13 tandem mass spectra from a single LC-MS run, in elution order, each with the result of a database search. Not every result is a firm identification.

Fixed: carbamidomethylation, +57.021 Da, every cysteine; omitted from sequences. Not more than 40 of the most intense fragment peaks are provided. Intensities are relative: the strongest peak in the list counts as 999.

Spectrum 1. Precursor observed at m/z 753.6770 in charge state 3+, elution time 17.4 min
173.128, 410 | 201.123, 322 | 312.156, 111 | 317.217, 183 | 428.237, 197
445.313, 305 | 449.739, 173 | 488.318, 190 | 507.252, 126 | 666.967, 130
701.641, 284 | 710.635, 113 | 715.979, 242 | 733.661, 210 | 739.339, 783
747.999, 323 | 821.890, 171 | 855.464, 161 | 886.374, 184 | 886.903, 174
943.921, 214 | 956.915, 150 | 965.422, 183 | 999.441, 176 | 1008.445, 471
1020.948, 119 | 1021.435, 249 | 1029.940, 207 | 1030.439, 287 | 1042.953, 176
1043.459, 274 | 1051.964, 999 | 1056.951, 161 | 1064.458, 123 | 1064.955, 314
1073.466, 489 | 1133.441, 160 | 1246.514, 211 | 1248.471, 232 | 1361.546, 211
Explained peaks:
317.217: y3
445.313: y4
855.464: y8
428.237: y8++
821.890: y15++
943.921: y17++
1008.445: y18++
1051.964: y19++
701.641: y19+++
1056.951: b19++
999.441: y18-H2O++
1042.953: y19-H2O++
747.999: precursor-NH3+++
1043.459: y19-H2O++ isotope
Putative IDs:
#1 [Carbamyl]-ISEDETERNGDDGTHDKGLK (fairly high, 90%)

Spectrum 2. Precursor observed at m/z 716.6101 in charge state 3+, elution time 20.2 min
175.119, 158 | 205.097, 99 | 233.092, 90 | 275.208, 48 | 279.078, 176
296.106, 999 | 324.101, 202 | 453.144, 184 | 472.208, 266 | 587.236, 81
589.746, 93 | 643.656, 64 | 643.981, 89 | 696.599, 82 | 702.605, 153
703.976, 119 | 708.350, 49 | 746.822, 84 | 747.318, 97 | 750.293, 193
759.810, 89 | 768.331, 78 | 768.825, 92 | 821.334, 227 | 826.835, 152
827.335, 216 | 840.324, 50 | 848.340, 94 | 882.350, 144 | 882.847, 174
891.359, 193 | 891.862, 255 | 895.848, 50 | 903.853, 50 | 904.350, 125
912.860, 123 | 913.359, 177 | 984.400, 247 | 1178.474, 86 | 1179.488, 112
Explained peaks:
175.119: y1
472.208: y3
587.236: y4
750.293: y5
821.334: y6
984.400: y7
1178.474: y9
589.746: y9++
746.822: y12++
826.835: y13++
891.359: y14++
882.350: y14-H2O++
882.847: y14-NH3++
453.144: int(YEC)
747.318: y12++ isotope
827.335: y13++ isotope
891.862: y14++ isotope
Putative IDs:
#1 [Carbamyl]-CYECGEKGHYAYDCHR (fairly high, 95%)

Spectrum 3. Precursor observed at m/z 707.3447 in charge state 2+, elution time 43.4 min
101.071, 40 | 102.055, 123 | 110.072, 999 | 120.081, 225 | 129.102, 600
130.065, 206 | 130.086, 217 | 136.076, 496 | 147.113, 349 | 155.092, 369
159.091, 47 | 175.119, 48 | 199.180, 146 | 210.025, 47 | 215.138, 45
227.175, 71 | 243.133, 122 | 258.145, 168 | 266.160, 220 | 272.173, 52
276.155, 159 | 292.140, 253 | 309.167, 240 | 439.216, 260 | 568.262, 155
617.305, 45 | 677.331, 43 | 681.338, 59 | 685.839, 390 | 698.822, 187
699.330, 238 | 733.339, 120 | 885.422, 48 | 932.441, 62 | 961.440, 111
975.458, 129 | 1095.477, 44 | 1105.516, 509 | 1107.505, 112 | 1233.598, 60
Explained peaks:
147.113: y1
276.155: y2
439.216: y3
568.262: y4
681.338: y5
885.422: y7
1105.516: y9
1233.598: y10
617.305: y10++
309.167: b2
733.339: b6
975.458: b8
129.102: y1-H2O
130.086: y1-NH3
258.145: y2-H2O
292.140: b2-NH3
698.822: precursor-NH3++
215.138: int(IE-CO)
243.133: int(IE)
102.055: imm E
110.072: imm H
120.081: imm F
136.076: imm Y
699.330: precursor-NH3++ isotope
Putative IDs:
#1 [Carbamyl]-HKGYGFIEYEK (high, 99%)

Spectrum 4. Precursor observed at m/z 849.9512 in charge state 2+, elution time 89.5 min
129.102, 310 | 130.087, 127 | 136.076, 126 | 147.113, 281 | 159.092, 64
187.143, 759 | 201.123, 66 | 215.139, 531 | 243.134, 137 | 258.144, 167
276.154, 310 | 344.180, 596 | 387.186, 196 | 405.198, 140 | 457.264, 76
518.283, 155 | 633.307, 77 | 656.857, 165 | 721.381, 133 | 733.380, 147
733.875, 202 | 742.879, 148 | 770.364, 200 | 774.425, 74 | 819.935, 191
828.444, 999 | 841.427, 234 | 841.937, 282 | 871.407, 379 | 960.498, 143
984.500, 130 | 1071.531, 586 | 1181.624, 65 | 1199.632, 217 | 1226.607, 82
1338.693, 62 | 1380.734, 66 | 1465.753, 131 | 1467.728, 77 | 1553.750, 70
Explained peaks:
147.113: y1
276.154: y2
405.198: y3
518.283: y4
633.307: y5
770.364: y6
871.407: y7
984.500: y8
1071.531: y9
1199.632: y10
656.857: y11++
721.381: y12++
258.144: b2
387.186: b3
1181.624: b10
129.102: y1-H2O
130.087: y1-NH3
841.427: precursor-NH3++
187.143: int(IT-CO)
201.123: int(SI)
215.139: int(IT)
243.134: int(IE)
Putative IDs:
#1 [Carbamyl]-TIEIKSITHDIEEK (medium, 80%)
#2 TIEIK[Carbamyl]SITHDIEEK (very low, 15%)

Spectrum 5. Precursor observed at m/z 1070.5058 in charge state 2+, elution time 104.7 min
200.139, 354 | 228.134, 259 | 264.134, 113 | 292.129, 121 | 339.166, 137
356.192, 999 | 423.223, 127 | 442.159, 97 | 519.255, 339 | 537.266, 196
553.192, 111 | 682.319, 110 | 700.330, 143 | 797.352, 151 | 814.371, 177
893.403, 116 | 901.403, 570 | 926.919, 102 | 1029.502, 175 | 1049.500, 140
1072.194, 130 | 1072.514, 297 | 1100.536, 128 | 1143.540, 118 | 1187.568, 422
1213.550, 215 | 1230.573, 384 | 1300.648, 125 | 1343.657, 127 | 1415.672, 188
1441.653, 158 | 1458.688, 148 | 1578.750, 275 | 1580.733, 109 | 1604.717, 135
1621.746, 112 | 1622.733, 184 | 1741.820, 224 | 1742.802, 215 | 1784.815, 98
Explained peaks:
423.223: y3
537.266: y4
700.330: y5
814.371: y6
901.403: y7
1072.514: y8
1143.540: y9
1230.573: y10
1343.657: y11
1458.688: y12
1621.746: y13
1784.815: y14
228.134: b2
356.192: b3
519.255: b4
682.319: b5
797.352: b6
1213.550: y10-NH3
1441.653: y12-NH3
1604.717: y13-NH3
339.166: b3-NH3
893.403: b7-NH3
200.139: a2
264.134: int(QY-CO)
292.129: int(QY)
442.159: int(YYD)
Putative IDs:
#1 NLQYYDISAK[Carbamyl]SNYNFEK (high, 99%)

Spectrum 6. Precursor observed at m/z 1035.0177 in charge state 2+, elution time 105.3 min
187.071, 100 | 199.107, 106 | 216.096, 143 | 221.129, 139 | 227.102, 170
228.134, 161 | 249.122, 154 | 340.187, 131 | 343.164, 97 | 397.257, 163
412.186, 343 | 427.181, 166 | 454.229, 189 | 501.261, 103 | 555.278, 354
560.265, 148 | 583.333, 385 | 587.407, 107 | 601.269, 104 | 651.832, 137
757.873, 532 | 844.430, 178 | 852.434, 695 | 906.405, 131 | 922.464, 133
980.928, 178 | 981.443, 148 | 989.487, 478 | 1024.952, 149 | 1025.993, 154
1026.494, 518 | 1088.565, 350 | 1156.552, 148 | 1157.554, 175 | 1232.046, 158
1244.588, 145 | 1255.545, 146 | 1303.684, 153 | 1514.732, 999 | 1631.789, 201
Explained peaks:
397.257: y3
583.333: y4
852.434: y7
989.487: y8
1088.565: y9
651.832: y11++
1514.732: y13
757.873: y13++
555.278: b5
981.443: b9
1025.993: precursor-H2O++
1026.494: precursor-NH3++
228.134: int(IN)
427.181: int(PDVD)
Putative IDs:
#1 [Acetyl]-VDINAPDVDVHGPDWHLK (fairly high, 90%)

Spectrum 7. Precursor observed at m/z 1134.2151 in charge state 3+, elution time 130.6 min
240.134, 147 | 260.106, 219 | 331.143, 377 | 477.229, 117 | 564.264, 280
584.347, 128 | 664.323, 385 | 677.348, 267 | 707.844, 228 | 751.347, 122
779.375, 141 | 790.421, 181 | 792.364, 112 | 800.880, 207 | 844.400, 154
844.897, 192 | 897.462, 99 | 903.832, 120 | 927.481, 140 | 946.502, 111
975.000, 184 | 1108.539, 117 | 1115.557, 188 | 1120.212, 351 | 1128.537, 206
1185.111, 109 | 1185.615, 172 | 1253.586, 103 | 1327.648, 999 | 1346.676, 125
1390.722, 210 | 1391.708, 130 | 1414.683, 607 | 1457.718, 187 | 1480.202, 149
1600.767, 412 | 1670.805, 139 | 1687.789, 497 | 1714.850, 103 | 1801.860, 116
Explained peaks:
477.229: y5
564.264: y6
677.348: y7
790.421: y8
927.481: y9
1115.557: y11
1327.648: y13
664.323: y13++
1414.683: y14
707.844: y14++
1687.789: y16
844.400: y16++
260.106: b2
331.143: b3
1600.767: b16
800.880: b16++
792.364: b16-NH3++
1128.537: precursor-NH3+++
844.897: y16++ isotope
Putative IDs:
#1 VCALGGSK[Carbamyl]AHDGGIYAISWSPDSTHLLSASGDK (medium, 75%)
#2 [Carbamyl]-VCALGGSKAHDGGIYAISWSPDSTHLLSASGDK (very low, 15%)

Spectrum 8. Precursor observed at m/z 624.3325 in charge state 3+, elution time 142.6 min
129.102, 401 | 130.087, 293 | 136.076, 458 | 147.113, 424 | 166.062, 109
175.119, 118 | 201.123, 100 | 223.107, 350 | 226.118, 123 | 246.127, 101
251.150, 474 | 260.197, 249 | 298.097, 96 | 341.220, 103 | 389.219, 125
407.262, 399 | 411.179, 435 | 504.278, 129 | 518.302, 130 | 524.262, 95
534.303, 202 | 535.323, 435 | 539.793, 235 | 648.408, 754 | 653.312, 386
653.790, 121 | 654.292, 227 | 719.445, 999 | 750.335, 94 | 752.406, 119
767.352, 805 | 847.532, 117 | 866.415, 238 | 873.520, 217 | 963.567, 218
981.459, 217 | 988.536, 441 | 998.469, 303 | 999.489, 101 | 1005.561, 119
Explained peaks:
147.113: y1
260.197: y2
407.262: y3
535.323: y4
648.408: y5
719.445: y6
1005.561: y8
251.150: b2
411.179: b3
524.262: b4
653.312: b5
767.352: b6
866.415: b7
981.459: b8
129.102: y1-H2O
130.087: y1-NH3
518.302: y4-NH3
873.520: y7-NH3
988.536: y8-NH3
750.335: b6-NH3
298.097: int(HC)
389.219: int(LQF)
Putative IDs:
#1 IHCLENVDK[Carbamyl]ALQFLK (high, 99%)

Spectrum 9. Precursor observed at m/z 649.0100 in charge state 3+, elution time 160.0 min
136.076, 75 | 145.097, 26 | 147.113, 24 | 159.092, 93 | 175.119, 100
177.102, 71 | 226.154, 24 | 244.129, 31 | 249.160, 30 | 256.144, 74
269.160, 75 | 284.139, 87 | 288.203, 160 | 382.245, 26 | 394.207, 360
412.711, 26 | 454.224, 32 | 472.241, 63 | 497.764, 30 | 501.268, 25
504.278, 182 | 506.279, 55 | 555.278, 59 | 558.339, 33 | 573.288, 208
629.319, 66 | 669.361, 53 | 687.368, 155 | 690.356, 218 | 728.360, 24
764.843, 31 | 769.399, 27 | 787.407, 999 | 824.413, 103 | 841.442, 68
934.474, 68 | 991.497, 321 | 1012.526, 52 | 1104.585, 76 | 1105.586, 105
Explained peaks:
175.119: y1
288.203: y2
504.278: y4
690.356: y5
787.407: y6
394.207: y6++
934.474: y7
991.497: y8
1104.585: y9
472.241: b4
573.288: b5
841.442: b7
506.279: b9++
244.129: y4-NH3++
769.399: y6-H2O
555.278: b5-H2O
824.413: b7-NH3
412.711: b7-NH3++
497.764: b9-NH3++
256.144: int(PW-CO)
269.160: int(PK[Carbamyl])
284.139: int(PW)
382.245: int(PK[Carbamyl]I)
159.092: imm W
1105.586: y9 isotope
Putative IDs:
#1 DDKLTPK[Carbamyl]IGFPWSEIR (fairly high, 95%)
#2 [Carbamyl]-DDKLTPKIGFPWSEIR (very low, 5%)

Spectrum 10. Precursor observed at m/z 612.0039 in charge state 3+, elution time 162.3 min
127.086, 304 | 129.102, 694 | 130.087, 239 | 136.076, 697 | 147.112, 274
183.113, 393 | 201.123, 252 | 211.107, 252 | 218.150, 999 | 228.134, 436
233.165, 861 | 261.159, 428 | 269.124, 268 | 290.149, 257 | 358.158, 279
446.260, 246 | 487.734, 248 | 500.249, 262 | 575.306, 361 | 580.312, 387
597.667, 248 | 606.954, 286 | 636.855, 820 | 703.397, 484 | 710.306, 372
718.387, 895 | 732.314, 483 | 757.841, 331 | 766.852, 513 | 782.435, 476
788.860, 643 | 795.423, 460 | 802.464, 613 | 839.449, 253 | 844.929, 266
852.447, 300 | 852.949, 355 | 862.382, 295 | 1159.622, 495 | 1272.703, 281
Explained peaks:
147.112: y1
218.150: y2
446.260: y4
575.306: y5
703.397: y6
802.464: y7
1159.622: y10
580.312: y10++
1272.703: y11
636.855: y11++
718.387: y12++
782.435: y13++
839.449: y14++
130.087: y1-NH3
201.123: y2-NH3
129.102: a1
358.158: int(LDE)
136.076: imm Y
Putative IDs:
#1 [Carbamyl]-INKYLDEIVKEVEAK (high, 98%)

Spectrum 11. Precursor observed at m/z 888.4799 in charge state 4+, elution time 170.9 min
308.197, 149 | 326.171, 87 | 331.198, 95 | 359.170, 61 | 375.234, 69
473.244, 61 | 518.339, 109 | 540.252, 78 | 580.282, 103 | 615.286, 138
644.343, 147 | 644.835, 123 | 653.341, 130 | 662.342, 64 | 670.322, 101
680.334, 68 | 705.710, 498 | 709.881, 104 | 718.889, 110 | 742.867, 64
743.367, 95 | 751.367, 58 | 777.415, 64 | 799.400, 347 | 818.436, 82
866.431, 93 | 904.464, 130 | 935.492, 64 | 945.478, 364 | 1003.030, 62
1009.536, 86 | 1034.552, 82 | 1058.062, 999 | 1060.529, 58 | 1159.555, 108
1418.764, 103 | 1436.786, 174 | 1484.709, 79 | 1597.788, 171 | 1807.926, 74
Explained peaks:
375.234: y3
818.436: y7
1159.555: y10
580.282: y10++
1597.788: y14
799.400: y14++
1807.926: y16
904.464: y16++
1009.536: y18++
1058.062: y19++
705.710: y19+++
751.367: b6
935.492: b8
1034.552: b9
662.342: b12++
1436.786: b13
718.889: b13++
653.341: b12-H2O++
1418.764: b13-H2O
709.881: b13-H2O++
308.197: int(LPP)
Putative IDs:
#1 EKEQHVALVTSTLPPLPLPPMLPEDKEADSLR (fairly high, 90%)

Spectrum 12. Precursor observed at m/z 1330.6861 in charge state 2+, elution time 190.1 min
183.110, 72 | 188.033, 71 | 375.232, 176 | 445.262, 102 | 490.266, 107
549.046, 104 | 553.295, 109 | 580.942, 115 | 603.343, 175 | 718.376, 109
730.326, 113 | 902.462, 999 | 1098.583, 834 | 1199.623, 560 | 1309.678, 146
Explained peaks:
375.232: y3
490.266: y4
603.343: y5
718.376: y6
902.462: y8
1098.583: y10
1199.623: y11
Putative IDs:
#1 [Carbamyl]-WMIQYNNLNLKTPVPSDIDISR (fairly high, 90%)

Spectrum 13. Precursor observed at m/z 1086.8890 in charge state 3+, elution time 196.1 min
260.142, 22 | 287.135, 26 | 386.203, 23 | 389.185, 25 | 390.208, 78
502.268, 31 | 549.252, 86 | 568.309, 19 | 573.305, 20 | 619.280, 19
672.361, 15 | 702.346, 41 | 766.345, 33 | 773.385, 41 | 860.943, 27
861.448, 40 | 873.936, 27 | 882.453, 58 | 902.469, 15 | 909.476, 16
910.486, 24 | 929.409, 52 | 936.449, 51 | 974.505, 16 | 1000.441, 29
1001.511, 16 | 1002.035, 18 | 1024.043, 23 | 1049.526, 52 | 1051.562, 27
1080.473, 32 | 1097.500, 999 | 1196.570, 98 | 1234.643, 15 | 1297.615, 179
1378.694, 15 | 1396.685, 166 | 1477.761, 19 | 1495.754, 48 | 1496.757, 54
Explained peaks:
390.208: y3
619.280: y5
766.345: y6
929.409: y7
1000.441: y8
1097.500: y9
549.252: y9++
1196.570: y10
1297.615: y11
1396.685: y12
1495.754: y13
260.142: b2
389.185: b3
502.268: b4
573.305: b5
702.346: b6
773.385: b7
936.449: b8
1049.526: b9
1378.694: b12
1477.761: b13
882.453: b16++
1080.473: y9-NH3
1234.643: y22-H2O++
873.936: b16-NH3++
287.135: int(TNA)
386.203: int(VTNA)
1496.757: y13 isotope
Putative IDs:
#1 MKEIAEAYLGK[Carbamyl]TVTNAVVTVPAYFNDSQR (high, 99%)

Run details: The sample originates from Homo sapiens. Experimental condition: strain: LoVo. Digestion: trypsin. The spectra were recorded with HCD fragmentation.